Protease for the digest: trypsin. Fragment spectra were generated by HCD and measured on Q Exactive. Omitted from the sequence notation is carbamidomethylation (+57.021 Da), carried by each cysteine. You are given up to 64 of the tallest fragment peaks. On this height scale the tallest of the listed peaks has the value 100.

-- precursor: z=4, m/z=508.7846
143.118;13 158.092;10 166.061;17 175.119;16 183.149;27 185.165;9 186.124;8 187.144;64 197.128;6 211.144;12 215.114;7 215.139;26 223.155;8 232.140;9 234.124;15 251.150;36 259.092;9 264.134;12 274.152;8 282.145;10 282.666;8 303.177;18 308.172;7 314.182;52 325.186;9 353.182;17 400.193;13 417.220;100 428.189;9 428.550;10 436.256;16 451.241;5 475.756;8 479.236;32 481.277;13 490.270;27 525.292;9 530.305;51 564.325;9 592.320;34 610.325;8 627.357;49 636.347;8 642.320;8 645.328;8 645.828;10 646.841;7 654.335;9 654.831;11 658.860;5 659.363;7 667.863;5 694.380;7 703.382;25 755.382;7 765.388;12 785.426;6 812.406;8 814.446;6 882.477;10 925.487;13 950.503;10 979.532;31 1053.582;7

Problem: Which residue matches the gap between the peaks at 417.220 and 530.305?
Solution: The interval measures 113.085 and matches leucine or isoleucine (L/I), residue mass 113.084.

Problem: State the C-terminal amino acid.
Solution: It is arginine (R).

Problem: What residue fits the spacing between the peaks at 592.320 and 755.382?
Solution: The spacing of 163.062 matches tyrosine (Y), whose residue mass is 163.063.

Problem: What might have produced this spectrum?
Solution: IHGNGLYGLKPPSAPLNAGR, probability 99%

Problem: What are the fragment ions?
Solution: 417.220: y4, 314.182: y6++, 530.305: y5, 627.357: y6, 251.150: b2, 592.320: b6, 479.236: b5, 979.532: y10, 183.149: int(PL-CO), 490.270: y10++, 703.382: b14++, 303.177: y3, 353.182: int(PPSA), 175.119: y1, 400.193: y4-NH3, 925.487: b9, 264.134: int(PPS-H2O), 211.144: int(PL), 882.477: y9, 158.092: y1-NH3, 282.145: int(PPS), 325.186: int(PLN), 564.325: a6, 232.140: y2, 610.325: y6-NH3, 812.406: b8, 223.155: a2, 215.114: y2-NH3, 694.380: b14-H2O++, 308.172: b3, 755.382: b7, 1053.582: b10, 659.363: b13-H2O++ isotope, 785.426: y8, 451.241: a5, 667.863: b13++, 658.860: b13-H2O++

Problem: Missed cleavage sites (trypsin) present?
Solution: Zero missed sites.

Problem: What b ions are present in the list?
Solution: b2, b3, b5, b6, b7, b8, b9, b10, b13 and b14.

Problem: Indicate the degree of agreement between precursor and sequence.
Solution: The calculated m/z is 508.7826, so the error is +3.9 ppm.